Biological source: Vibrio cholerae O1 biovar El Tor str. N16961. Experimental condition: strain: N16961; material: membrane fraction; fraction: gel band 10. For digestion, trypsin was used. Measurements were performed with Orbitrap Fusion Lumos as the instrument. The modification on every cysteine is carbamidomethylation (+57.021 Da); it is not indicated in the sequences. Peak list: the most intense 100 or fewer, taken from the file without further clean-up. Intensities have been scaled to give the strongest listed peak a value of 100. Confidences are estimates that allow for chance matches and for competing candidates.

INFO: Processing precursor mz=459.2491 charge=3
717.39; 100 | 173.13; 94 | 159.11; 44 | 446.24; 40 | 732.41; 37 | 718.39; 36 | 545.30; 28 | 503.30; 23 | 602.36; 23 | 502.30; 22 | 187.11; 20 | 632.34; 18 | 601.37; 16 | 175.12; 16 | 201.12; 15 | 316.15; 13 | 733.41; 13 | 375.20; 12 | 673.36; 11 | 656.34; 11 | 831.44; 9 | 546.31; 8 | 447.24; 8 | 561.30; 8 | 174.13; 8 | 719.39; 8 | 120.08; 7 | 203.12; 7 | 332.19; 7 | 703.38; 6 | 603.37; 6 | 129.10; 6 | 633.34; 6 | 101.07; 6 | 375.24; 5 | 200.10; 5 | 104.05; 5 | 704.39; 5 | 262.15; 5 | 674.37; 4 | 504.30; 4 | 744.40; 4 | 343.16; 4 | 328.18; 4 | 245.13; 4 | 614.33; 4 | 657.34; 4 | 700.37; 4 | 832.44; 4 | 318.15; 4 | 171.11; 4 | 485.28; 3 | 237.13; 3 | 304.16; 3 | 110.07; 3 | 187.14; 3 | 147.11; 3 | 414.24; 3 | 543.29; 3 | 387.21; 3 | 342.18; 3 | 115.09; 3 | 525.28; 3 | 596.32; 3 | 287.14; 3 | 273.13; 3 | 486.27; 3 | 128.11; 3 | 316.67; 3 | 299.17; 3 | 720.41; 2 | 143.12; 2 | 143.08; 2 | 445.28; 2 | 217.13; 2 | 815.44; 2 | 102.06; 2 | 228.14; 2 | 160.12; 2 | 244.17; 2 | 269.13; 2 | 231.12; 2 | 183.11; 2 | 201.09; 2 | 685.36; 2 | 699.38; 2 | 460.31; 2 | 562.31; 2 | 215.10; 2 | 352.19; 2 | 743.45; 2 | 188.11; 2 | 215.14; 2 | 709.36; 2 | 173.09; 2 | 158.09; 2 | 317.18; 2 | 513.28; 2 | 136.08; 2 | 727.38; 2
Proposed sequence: KSTPFAAQVAAER [99%]
PTMs: none; Mass error: -0.1 ppm; Share of listed intensity explained: 29%; Cleavages seen: 10 of 12; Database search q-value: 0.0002; From protein: Small ribosomal subunit protein uS11 (rpsK, P66367); Taxon: Vibrio cholerae; Neutral mass: 1374.725 Da
Explained peaks: 101.07 Q immonium | 102.06 E immonium | 120.08 F immonium | 158.09 y1-NH3 | 175.12 y1 | 287.14 y2-NH3 | 299.17 b3-H2O | 304.16 y2 | 316.67 b6++ | 317.18 b3 | 328.18 y6-H2O++ | 352.19 b7++ | 375.20 y3 | 414.24 b4 | 446.24 y4 | 447.24 y4 M+1 | 543.29 b5-H2O | 545.30 y5 | 546.31 y5 M+1 | 561.30 b5 | 562.31 b5 M+1 | 614.33 b6-H2O | 632.34 b6 | 633.34 b6 M+1 | 656.34 y6-NH3 | 657.34 y6-NH3 M+1 | 673.36 y6 | 674.37 y6 M+1 | 685.36 b7-H2O | 703.38 b7 | 727.38 y7-NH3 | 744.40 y7 | 815.44 y8 | 831.44 b8 | 832.44 b8 M+1
Another precursor seems to contribute: SVMVGLGQK, 2+, precursor 459.76. Ions: 147.11 y1 | 187.11 b2 | 318.15 b3 | 332.19 y3 | 445.28 y4 | 502.30 y5 | 601.37 y6 | 732.41 y7